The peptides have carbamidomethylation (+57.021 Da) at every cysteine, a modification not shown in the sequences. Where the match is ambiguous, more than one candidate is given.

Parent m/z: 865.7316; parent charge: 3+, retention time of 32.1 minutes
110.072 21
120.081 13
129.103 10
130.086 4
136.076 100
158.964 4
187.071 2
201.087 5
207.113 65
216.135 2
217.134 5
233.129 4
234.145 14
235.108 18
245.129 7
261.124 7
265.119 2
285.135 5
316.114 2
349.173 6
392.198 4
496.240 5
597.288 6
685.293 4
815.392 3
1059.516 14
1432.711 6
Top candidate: AYEDAAEEFHPYIPFFATFDSK
Confidence: probable
Modified residues: none; Molecular formula: C124H163N25O37; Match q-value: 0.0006; Protein: Calsequestrin-1 (Casq1, O09165); Observed mass: 2594.173 Da
What each peak is:
136.076	imm(Y)
207.113	a2
110.072	imm(H)
235.108	b2
234.145	y2
1059.516	y9
120.081	imm(F)
129.103	y1-H2O
261.124	int(PY)
245.129	int(PF)
349.173	y3
1432.711	y12
597.288	y5
217.134	int(PF-CO)
201.087	int(AE)
496.240	y4
285.135	int(FH)
392.198	int(PFF)
233.129	int(PY-CO)
130.086	y1-NH3
815.392	y7
187.071	int(DA)
216.135	y2-H2O
316.114	int(EDA)

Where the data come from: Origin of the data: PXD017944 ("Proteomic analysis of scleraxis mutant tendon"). The sample originates from Mus musculus. Sample details: material: plantaris tendon; genotype: wild type; treatment: mechanical overload; time: 14 days overload; extract: 4 M guanidine-HCl soluble fraction. Protease: trypsin. Instrument of acquisition: Q Exactive.